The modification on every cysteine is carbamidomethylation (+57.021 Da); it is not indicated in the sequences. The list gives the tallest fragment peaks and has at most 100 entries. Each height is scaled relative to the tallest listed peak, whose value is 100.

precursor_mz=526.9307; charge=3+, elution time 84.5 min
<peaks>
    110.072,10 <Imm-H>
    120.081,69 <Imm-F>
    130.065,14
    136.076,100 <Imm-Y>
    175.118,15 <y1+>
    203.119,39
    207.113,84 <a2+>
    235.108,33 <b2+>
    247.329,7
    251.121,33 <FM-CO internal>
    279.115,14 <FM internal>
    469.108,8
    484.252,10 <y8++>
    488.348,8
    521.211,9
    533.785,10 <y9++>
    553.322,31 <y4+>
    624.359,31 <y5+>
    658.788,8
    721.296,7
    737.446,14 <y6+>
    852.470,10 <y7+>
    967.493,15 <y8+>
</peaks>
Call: AYFMVDDLAHLQR
Reliability: firm, 99%
PTMs: none
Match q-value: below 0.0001
Protein: Protein DegV (degV, P32436)
Taxon: Bacillus subtilis
Residues whose order the peaks leave open: A1-Y2, F3-M4, H10-Q12

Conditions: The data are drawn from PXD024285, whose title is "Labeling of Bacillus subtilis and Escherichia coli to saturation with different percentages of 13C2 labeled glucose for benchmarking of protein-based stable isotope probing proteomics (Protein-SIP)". The study's record names Escherichia coli and Bacillus subtilis subsp. subtilis 6051-HGW. Sample conditions: strain: ATCC 6051; material: cells; medium: Bacillus minimal medium with glucose; treatment: glucose-2-13C labeling; dose: 0% 13C2 glucose (natural abundance). The proteins were cleaved with trypsin. The measurements used Q Exactive Plus as the mass spectrometer and HCD for fragmentation.